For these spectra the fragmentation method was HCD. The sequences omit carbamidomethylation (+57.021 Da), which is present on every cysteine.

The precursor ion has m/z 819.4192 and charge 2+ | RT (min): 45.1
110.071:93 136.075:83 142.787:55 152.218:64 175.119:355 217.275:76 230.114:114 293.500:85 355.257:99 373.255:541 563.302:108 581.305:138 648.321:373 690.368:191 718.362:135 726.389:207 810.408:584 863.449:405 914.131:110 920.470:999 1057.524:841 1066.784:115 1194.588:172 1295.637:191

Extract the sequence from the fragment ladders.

Converting the precursor at m/z 819.4192 (2+) to neutral mass gives 1636.824 Da.

The y series is read from the C-terminus and starts from water plus a proton (19.018):
y1 175.119: +156.101 = R
y3 373.255: +198.136 = a mass that would fit V + V
y? 726.389: +353.134 = a stretch that the mass alone does not identify
y? 863.449: +137.060 = H
y? 920.470: +57.021 = G
y? 1057.524: +137.054 = H
y? 1194.588: +137.064 = H
y? 1295.637: +101.049 = T
Step from the final y ion to the whole peptide (MH+): 342.19 = a gap (could be R + W, in either order)

Series: b; read from: N-terminus; start: a proton (1.007):
b? 230.114: +229.107 = a gap (could be Q + T, in either order)
b? 581.305: +351.191 = a stretch that the mass alone does not identify
b? 718.362: +137.057 = H

From b 230.114, y 1295.637 and the neutral mass: 113.09 = L/I

The steps fix [229.107 Da]LTHHGH[353.134 Da][198.136 Da]R, where a mass stands for residues that they leave open. L = Leu or Ile.

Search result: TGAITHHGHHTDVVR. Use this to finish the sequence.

TGA weighs 229.106, for the gap of 229.107.
HTD weighs 353.134, for the gap of 353.134.
VV weighs 198.137, for the gap of 198.136.
The peptide's calculated mass is 1636.818 Da.

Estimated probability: 99%
Matched peaks:
mz,ion
920.470,y8
1057.524,y9
810.408,parent-H2O 2+
373.255,y3
863.449,y7
648.321,y11 2+
175.119,y1
726.389,y6
690.368,a7
1295.637,y11
1194.588,y10
581.305,b6
718.362,b7
230.114,b3
110.071,immonium H